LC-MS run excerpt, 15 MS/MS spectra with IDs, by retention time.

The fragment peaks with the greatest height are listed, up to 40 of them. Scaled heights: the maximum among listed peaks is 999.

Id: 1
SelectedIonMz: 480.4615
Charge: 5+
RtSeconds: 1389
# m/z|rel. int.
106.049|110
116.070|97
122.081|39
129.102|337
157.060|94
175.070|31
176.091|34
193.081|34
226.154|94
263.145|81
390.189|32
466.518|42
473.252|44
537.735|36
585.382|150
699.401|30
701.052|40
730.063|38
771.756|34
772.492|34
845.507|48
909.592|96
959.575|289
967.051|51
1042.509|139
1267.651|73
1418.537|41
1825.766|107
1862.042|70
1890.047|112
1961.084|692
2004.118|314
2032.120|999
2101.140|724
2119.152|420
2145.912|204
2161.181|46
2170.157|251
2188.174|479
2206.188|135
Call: RHGFREGTTPKPKRAAVAASSSS (fairly confident)
Modifications: none; Monoisotopic mass: 2397.2625 Da; Order not fixed by the main ion series: R1-T9, P10-K11, P12-V17
Assigned peaks: 2032.120 b19, 2101.140 b20-H2O, 1961.084 b18, 2188.174 b21-H2O, 2119.152 b20, 2004.118 a19, 1042.509 b9, 2206.188 b21, 1890.047 b17, 106.049 y1, 226.154 int. PK, 1267.651 b11, 1862.042 a17, 193.081 y2, 175.070 y2-H2O

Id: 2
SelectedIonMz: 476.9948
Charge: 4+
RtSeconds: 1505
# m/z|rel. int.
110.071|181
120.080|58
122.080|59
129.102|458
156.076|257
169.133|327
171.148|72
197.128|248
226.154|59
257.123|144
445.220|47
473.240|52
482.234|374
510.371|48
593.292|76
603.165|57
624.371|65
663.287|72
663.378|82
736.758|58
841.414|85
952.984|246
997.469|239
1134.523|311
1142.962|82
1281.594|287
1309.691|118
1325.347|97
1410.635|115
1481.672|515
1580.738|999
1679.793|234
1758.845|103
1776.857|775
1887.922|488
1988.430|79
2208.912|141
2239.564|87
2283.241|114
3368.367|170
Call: KPVVAEFHGTKDNPQTH (confident)
Modifications: none; Monoisotopic mass: 1903.9541 Da; Protein's organism: Bos taurus; Order not fixed by the main ion series: G9-D12, P14-Q15
Assigned peaks: 1580.738 y14, 1776.857 y16, 1481.672 y13, 482.234 y4, 169.133 int. PV-CO, 1134.523 y10, 1281.594 y11, 156.076 y1, 197.128 int. PV, 952.984 precursor^2+, 997.469 y9, 1679.793 y15, 110.071 Imm-H, 257.123 y2, 1309.691 b12, 1410.635 y12, 1758.845 y16-H2O, 624.371 b6, 226.154 b2, 120.080 Imm-F

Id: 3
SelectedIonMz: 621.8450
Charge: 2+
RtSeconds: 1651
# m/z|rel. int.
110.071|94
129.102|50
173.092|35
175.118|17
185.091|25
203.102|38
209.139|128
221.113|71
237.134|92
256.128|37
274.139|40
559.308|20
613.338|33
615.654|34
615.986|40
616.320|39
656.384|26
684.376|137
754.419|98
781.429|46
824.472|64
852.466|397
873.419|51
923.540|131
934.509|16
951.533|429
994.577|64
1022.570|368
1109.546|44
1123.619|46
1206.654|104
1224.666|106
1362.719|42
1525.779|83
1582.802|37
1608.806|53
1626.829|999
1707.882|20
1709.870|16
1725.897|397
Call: VQRTQAPAVATT (confident)
Modifications: none; Monoisotopic mass: 1241.6728 Da; Protein's organism: Bos taurus; Order not fixed by the main ion series: V1-Q5
Assigned peaks: 951.533 b9, 852.466 b8, 1022.570 b10, 684.376 b6, 923.540 a9, 221.113 y2, 824.472 a8, 994.577 a10, 1123.619 b11, 781.429 b7, 274.139 y3-H2O, 203.102 y2-H2O, 613.338 b5, 656.384 a6, 559.308 y6, 934.509 b9-NH3

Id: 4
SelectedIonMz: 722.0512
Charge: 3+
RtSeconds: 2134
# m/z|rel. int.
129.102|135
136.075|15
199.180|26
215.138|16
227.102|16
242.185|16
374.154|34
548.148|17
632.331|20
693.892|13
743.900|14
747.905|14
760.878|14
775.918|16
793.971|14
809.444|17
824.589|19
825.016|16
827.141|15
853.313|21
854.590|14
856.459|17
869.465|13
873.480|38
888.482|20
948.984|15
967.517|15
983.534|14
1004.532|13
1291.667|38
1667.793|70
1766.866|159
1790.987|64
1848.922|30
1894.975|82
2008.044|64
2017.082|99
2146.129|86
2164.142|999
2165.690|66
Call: GVIKVFNDMKVRKSSTPEE (confident)
Modifications: none; Monoisotopic mass: 2163.1358 Da; Protein's organism: Bos taurus; Order not fixed by the main ion series: G1-V2, F6-D8, M9-T16, P17-E18
Assigned peaks: 2164.142 precursor, 1766.866 y15, 129.102 a2, 2017.082 b18, 1894.975 y16, 1667.793 y14, 1790.987 b16, 2008.044 y17, 873.480 b8, 1291.667 y11, 374.154 y3, 856.459 b8-NH3, 242.185 a3

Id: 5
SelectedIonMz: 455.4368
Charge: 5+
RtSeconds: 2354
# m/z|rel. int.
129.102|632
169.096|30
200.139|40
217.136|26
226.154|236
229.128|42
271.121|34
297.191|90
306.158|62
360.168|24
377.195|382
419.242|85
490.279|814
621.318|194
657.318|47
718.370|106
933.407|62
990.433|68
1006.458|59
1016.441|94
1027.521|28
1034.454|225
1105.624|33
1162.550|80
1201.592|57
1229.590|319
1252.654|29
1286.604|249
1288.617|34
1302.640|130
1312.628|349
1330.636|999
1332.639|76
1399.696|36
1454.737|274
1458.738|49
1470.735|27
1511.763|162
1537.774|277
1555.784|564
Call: PKPAKPMSQMRMATPMLMRA (fairly confident)
Modifications: none; Monoisotopic mass: 2272.1499 Da; Order not fixed by the main ion series: P1-K2, P3-R11, M12-A13, M18-A20
Assigned peaks: 490.279 y4, 1555.784 b14, 377.195 y3, 1537.774 b14-H2O, 1454.737 b13, 226.154 b2, 621.318 y5, 718.370 y6, 297.191 int. KPA, 229.128 y2-NH3, 200.139 int. AK, 169.096 int. PA, 1252.654 b11, 360.168 y3-NH3

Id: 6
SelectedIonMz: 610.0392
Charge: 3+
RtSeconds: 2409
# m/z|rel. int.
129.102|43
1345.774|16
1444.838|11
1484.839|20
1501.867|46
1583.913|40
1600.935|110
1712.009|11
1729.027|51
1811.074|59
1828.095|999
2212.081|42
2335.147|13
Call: VKVGVNGFGRIGRLVTR (fairly confident)
Modifications: none; Monoisotopic mass: 1827.0955 Da; Order not fixed by the main ion series: N6-R17
Assigned peaks: 1828.095 precursor, 1600.935 y15, 1729.027 y16, 1501.867 y14, 1583.913 y15-NH3, 1484.839 y14-NH3, 1345.774 y12, 1444.838 y13, 1712.009 y16-NH3

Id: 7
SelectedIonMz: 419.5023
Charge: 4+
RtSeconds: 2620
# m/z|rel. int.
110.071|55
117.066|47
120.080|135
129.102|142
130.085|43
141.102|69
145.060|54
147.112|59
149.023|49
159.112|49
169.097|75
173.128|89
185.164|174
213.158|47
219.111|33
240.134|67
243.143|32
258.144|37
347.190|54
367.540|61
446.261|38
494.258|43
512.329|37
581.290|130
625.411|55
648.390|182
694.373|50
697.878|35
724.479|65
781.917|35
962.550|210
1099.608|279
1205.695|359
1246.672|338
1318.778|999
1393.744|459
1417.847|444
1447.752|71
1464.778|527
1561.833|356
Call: GSLVIVRAGKISFAEK (confident)
Modifications: none; Monoisotopic mass: 1673.9828 Da; Protein's organism: Bos taurus; Order not fixed by the main ion series: G1-S2, V6-K10, A14-E15
Assigned peaks: 1318.778 y12, 1417.847 y13, 1205.695 y11, 185.164 int. LV-CO, 129.102 y1-H2O, 120.080 Imm-F, 581.290 y5, 240.134 b3-H2O, 147.112 y1, 347.190 y3, 145.060 b2, 694.373 y6, 213.158 int. LV, 117.066 a2, 494.258 y4, 130.085 y1-NH3, 258.144 b3, 219.111 int. FA

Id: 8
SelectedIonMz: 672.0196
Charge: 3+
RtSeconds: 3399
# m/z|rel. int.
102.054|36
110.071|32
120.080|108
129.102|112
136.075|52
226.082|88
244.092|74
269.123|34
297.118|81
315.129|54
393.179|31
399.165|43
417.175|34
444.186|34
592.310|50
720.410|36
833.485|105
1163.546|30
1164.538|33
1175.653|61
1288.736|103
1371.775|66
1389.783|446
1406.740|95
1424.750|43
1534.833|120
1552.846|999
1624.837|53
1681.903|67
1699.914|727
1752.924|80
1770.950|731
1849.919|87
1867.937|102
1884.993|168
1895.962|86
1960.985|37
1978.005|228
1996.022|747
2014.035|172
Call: ENAFYTLARDIKAKMDK (confident)
Modifications: none; Monoisotopic mass: 2013.0353 Da; Protein's organism: Bos taurus; Order not fixed by the main ion series: A8-D10, A13-K14, M15-D16
Assigned peaks: 1552.846 y13, 1770.950 y15, 1699.914 y14, 1389.783 y12, 2014.035 precursor, 1884.993 y16, 1534.833 y13-H2O, 129.102 y1-H2O, 120.080 Imm-F, 833.485 y7, 1288.736 y11, 1867.937 b16, 226.082 b2-H2O, 1849.919 b16-H2O, 297.118 b3-H2O, 244.092 b2, 1681.903 y14-H2O, 1371.775 y12-H2O, 1175.653 y10, 315.129 b3, 136.075 Imm-Y, 592.310 y5, 102.054 a1, 720.410 y6, 444.186 b4-H2O, 1164.538 b10-NH3, 393.179 y3, 1163.546 b10-H2O

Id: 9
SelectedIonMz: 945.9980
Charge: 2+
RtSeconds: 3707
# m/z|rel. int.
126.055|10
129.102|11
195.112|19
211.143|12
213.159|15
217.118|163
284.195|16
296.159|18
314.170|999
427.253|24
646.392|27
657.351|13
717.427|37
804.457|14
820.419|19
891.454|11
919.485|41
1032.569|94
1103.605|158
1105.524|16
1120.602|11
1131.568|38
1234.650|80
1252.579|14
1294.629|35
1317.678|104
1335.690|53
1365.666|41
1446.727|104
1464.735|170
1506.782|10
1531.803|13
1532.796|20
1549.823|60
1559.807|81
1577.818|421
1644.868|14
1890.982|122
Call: LVAYKAASDIAMTELPPT (confident)
Modifications: none; Monoisotopic mass: 1889.9809 Da; Protein's organism: Bos taurus; Order not fixed by the main ion series: L1-V2, Y4-A6, P17-T18
Assigned peaks: 314.170 y3, 1577.818 b15, 1464.735 b14, 217.118 y2, 1103.605 b11, 1890.982 precursor, 1446.727 b14-H2O, 1317.678 b13-H2O, 1032.569 b10, 1559.807 b15-H2O, 1234.650 b12, 1549.823 a15, 1335.690 b13, 919.485 b9, 717.427 b7, 646.392 b6, 427.253 y4, 195.112 int. PP, 296.159 y3-H2O, 284.195 b3, 213.159 b2, 804.457 b8, 211.143 int. LP

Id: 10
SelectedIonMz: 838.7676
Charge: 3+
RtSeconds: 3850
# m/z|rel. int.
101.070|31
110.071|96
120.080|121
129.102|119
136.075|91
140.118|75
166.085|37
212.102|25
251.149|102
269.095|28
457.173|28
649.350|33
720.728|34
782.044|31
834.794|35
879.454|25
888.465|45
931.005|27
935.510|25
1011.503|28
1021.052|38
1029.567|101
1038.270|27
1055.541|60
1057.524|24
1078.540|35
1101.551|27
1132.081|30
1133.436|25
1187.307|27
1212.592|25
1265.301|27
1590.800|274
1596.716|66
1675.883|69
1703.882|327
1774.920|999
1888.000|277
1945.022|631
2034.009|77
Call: IHSKPPREQLGTMDIAIGLTSCF (fairly confident)
Modifications: none; Monoisotopic mass: 2513.2771 Da; Order not fixed by the main ion series: I1-H2, S3-D14, T20-S21
Assigned peaks: 1774.920 b16, 1945.022 b18, 1703.882 b15, 1888.000 b17, 1590.800 b14, 120.080 Imm-F, 251.149 b2, 110.071 Imm-H, 1675.883 a15, 1021.052 b19-NH3^2+, 166.085 y1, 101.070 Imm-Q, 457.173 y4, 269.095 y2, 879.454 b16-NH3^2+

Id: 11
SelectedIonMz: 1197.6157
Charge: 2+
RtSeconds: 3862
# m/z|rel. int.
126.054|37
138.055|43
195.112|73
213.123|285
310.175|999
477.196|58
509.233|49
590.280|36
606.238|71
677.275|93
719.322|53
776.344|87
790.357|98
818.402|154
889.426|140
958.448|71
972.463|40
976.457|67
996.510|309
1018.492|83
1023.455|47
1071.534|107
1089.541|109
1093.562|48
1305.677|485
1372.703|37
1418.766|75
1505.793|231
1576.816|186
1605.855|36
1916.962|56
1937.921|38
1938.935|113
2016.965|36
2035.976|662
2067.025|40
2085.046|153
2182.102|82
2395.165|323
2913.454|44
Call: LPSYEEAVSLPYKVPEGGPAPPP (fairly confident)
Modifications: none; Monoisotopic mass: 2393.2155 Da; Protein's organism: Bos taurus; Order not fixed by the main ion series: L1-E5, P11-V14, P15-G18, P19-A20
Assigned peaks: 310.175 y3, 1305.677 y13, 213.123 y2, 1505.793 y15, 1576.816 b14, 818.402 y9, 2085.046 b20, 889.426 b8, 1089.541 b10, 1071.534 b10-H2O, 790.357 b7, 677.275 int. PSYEEA, 2182.102 b21, 1418.766 y14, 195.112 y2-H2O, 958.448 b9-H2O, 606.238 int. PSYEE, 976.457 b9, 477.196 int. PSYE, 1916.962 b18, 719.322 b6, 509.233 int. PEGGPA, 2067.025 b20-H2O, 590.280 b5
Further peaks fit a co-eluting peptide: YPVPPPYSVATSLPTYDEAEKA (2+, m/z 1198.09): 1023.455 y9, 1372.703 b13, 1938.935 y18, 2035.976 y19

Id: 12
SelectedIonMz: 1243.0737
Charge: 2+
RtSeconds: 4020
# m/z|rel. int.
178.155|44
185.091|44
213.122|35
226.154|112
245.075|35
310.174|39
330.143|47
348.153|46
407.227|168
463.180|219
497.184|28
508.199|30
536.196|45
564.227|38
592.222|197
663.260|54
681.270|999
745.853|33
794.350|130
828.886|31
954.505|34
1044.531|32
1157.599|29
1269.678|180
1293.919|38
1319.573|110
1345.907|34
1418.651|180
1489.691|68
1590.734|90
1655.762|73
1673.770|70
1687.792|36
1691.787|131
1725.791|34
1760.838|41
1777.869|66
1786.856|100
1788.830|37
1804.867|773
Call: DESGFPKPPSYNVATTLPSYDEA (fairly confident)
Modifications: none; Monoisotopic mass: 2484.1333 Da; Protein's organism: Bos taurus; Order not fixed by the main ion series: D1-E2, S3-F5, P6-N12, P18-S19, Y20-A23
Assigned peaks: 681.270 y6, 1804.867 b17, 463.180 int. PSYD, 592.222 int. PSYDE, 1418.651 b13, 1691.787 b16, 794.350 y7, 226.154 int. PK, 1319.573 b12, 1786.856 b17-H2O, 1590.734 b15, 1673.770 b16-H2O, 1489.691 b14, 663.260 y6-H2O, 330.143 int. PSY-H2O, 348.153 int. PSY, 536.196 b5, 185.091 int. PS, 245.075 b2, 508.199 a5, 497.184 y4

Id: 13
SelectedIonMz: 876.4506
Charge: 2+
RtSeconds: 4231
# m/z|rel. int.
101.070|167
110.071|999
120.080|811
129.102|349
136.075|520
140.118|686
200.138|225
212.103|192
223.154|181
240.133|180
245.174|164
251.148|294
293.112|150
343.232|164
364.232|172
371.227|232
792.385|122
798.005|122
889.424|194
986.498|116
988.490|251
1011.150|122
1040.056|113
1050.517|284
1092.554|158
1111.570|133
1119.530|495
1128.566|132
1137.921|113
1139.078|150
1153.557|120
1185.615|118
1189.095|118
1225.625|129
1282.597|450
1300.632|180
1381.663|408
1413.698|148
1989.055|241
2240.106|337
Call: VSAIVYMVDAADQEKI (fairly confident)
Modifications: none; Monoisotopic mass: 1750.8811 Da; Protein's organism: Bos taurus; Order not fixed by the main ion series: V1-I4, D9-I16
Assigned peaks: 136.075 Imm-Y, 1119.530 y10, 1282.597 y11, 1381.663 y12, 988.490 y9, 371.227 b4, 889.424 y8, 240.133 b3-H2O, 101.070 Imm-Q, 343.232 a4

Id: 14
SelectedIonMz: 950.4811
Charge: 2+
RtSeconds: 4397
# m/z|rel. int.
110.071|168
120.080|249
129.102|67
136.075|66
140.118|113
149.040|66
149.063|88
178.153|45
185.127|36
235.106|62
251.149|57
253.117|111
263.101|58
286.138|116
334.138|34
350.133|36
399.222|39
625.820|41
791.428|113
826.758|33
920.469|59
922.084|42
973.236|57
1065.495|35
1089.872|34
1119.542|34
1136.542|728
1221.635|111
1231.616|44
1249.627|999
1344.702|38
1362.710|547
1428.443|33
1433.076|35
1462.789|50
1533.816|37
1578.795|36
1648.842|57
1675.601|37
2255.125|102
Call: IADTYKVETDIIVADFS (fairly confident)
Modifications: none; Monoisotopic mass: 1898.9513 Da; Protein's organism: Bos taurus; Order not fixed by the main ion series: I1-A2, D3-V7, T9-D10, V13-D15, F16-S17
Assigned peaks: 1249.627 b11, 1136.542 b10, 1362.710 b12, 120.080 Imm-F, 286.138 int. VAD, 791.428 b7, 1221.635 a11, 253.117 y2, 136.075 Imm-Y, 235.106 y2-H2O, 920.469 b8, 263.101 int. DF, 1231.616 b11-H2O, 399.222 int. IVAD, 1344.702 b12-H2O, 350.133 y3-H2O, 185.127 b2, 334.138 int. ADF

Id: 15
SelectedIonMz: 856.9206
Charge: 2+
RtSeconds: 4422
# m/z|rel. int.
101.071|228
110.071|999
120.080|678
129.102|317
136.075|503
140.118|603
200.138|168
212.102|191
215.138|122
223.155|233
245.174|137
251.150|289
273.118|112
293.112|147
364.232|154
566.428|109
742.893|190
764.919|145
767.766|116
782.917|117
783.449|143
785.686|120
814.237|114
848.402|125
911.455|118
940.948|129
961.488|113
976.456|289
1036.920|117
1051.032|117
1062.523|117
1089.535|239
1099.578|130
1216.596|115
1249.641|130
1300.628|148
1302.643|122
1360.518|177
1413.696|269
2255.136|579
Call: LTEEEFVQLYGSQVA (fairly confident)
Modifications: none; Monoisotopic mass: 1711.8305 Da; Protein's organism: Bos taurus; Order not fixed by the main ion series: L1-T2, E3-V7, Y10-A15
Assigned peaks: 120.080 Imm-F, 136.075 Imm-Y, 976.456 b8, 1089.535 b9, 101.071 Imm-Q, 848.402 b7, 215.138 b2, 273.118 int. GSQ

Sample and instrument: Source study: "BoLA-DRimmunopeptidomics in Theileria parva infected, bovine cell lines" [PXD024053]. The specimen is from Bos taurus. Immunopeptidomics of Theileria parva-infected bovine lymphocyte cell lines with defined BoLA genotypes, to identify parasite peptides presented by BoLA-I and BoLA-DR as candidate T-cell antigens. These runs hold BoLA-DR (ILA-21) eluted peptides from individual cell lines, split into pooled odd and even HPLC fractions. Digestion enzyme: none used.